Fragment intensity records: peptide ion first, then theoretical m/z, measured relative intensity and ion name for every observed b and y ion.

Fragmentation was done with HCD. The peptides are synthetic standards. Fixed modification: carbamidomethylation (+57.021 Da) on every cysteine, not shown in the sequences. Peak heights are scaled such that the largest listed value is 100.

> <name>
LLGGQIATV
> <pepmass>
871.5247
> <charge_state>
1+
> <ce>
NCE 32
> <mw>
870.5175
{118.086, 2%} (y1)
{219.134, 13%} (y2)
{227.175, 40%} (b2)
{284.197, 9%} (b3)
{341.218, 8%} (b4)
{469.277, 100%} (b5)
{531.314, 3%} (y5)
{582.361, 31%} (b6)
{645.357, 3%} (y7)
{653.398, 14%} (b7)
{754.446, 4%} (b8)

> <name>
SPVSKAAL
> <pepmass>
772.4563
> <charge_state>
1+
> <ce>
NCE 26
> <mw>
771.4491
{185.092, 6%} (b2)
{284.160, 19%} (b3)
{371.193, 23%} (b4)
{402.271, 16%} (y4)
{489.303, 40%} (y5)
{499.287, 59%} (b5)
{570.325, 96%} (b6)
{588.372, 4%} (y6)
{641.362, 100%} (b7)
{685.424, 2%} (y7)

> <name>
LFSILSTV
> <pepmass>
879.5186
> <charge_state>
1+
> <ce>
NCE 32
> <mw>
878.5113
{219.134, 16%} (y2)
{261.160, 86%} (b2)
{306.166, 8%} (y3)
{348.192, 100%} (b3)
{419.250, 3%} (y4)
{461.276, 49%} (b4)
{574.360, 11%} (b5)
{661.392, 3%} (b6)

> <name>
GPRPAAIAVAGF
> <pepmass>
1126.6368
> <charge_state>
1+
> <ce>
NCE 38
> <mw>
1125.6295
{155.081, 18%} (b2)
{166.086, 7%} (y1)
{223.108, 3%} (y2)
{311.183, 100%} (b3)
{408.235, 4%} (b4)
{479.272, 8%} (b5)
{550.310, 13%} (b6)
{663.394, 8%} (b7)
{734.431, 9%} (b8)
{816.461, 9%} (y9)
{833.499, 5%} (b9)
{961.558, 5%} (b11)
{972.562, 8%} (y10)
{1069.615, 4%} (y11)

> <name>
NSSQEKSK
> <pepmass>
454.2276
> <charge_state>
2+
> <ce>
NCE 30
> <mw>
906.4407
{147.113, 13%} (y1)
{202.082, 45%} (b2)
{234.145, 24%} (y2)
{289.114, 3%} (b3)
{310.174, 3%} (y5^2+)
{353.690, 17%} (y6^2+)
{362.240, 17%} (y3)
{397.206, 69%} (y7^2+)
{417.173, 2%} (b4)
{491.282, 21%} (y4)
{546.215, 5%} (b5)
{619.341, 27%} (y5)
{706.373, 100%} (y6)
{761.342, 5%} (b7)
{793.405, 39%} (y7)

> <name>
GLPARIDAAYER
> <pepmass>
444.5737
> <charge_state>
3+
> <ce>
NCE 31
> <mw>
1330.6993
{171.113, 6%} (b2)
{175.119, 8%} (y1)
{234.116, 1%} (y3^2+)
{304.162, 4%} (y2)
{467.225, 10%} (y3)
{497.259, 3%} (y8^2+)
{532.778, 29%} (y9^2+)
{538.262, 6%} (y4)
{581.304, 100%} (y10^2+)
{609.299, 9%} (y5)
{724.326, 2%} (y6)
{837.410, 2%} (y7)

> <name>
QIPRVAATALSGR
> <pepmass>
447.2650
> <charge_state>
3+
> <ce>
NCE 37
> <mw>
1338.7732
{175.119, 56%} (y1)
{232.140, 5%} (y2)
{242.150, 5%} (b2)
{319.172, 33%} (y3)
{423.246, 2%} (y9^2+)
{432.257, 29%} (y4)
{495.304, 6%} (b4)
{501.296, 3%} (y10^2+)
{503.294, 25%} (y5)
{549.823, 100%} (y11^2+)
{594.372, 4%} (b5)
{604.341, 13%} (y6)
{606.365, 4%} (y12^2+)
{675.378, 11%} (y7)
{736.446, 2%} (b7)
{746.416, 18%} (y8)
{845.484, 15%} (y9)

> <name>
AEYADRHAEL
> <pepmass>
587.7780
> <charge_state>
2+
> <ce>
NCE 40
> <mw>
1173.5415
{132.102, 16%} (y1)
{201.087, 100%} (b2)
{364.150, 9%} (b3)
{406.206, 9%} (y7^2+)
{422.191, 33%} (b7^2+)
{457.709, 11%} (b8^2+)
{469.241, 18%} (y4)
{487.738, 8%} (y8^2+)
{625.342, 45%} (y5)
{706.315, 36%} (b6)
{740.369, 46%} (y6)
{811.406, 99%} (y7)
{843.374, 47%} (b7)
{914.411, 8%} (b8)
{974.469, 100%} (y8)
{1103.512, 8%} (y9)

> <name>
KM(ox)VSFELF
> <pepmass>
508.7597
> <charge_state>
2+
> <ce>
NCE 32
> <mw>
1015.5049
{166.086, 100%} (y1)
{276.138, 5%} (b2)
{279.170, 23%} (y2)
{375.206, 7%} (b3)
{462.238, 9%} (b4)
{609.307, 23%} (b5)
{738.349, 68%} (b6)
{851.433, 22%} (b7)